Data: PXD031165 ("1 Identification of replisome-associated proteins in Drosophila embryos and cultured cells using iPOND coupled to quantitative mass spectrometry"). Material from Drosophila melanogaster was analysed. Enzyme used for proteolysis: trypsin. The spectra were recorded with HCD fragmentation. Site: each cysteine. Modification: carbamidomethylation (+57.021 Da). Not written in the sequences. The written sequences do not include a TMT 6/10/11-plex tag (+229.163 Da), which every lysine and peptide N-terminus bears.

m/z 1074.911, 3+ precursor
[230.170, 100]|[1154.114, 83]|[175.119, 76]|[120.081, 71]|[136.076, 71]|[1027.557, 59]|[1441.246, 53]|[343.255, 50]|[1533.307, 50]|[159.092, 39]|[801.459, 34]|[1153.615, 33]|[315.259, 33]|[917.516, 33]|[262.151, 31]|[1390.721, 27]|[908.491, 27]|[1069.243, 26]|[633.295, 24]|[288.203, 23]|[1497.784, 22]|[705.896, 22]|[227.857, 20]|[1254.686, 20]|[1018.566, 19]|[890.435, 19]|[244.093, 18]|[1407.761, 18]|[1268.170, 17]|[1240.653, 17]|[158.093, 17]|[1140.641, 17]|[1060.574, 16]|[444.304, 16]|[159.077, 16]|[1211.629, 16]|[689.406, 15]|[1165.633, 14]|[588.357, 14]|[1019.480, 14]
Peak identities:
ion	m/z
y1	175.119
y2	262.151
y8	801.459
y10	1027.557
y11	1140.641
y12	1254.686
y13++	705.896
y16++	908.491
y20++	1153.615
b1	343.255
b2	444.304
b4	588.357
b5	689.406
b7	917.516
b8	1018.566
b9	1165.633
b11	1407.761
y1-NH3	158.093
a1	315.259
precursor-NH3+++	1069.243
internal TG	159.077
immonium F	120.081
immonium Y	136.076
tag ion	230.170
y20++ iso1	1154.114
Peptide call: LTGSTLDTFLEYIERNLPEGVALQASR
Confidence: confident
Modifications: only the fixed ones | Calculated monoisotopic mass: 3221.7135 Da | Matched intensity: 71% | Backbone bonds with an ion: 15 of 26 | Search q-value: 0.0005 | Observed mass: 3221.711 Da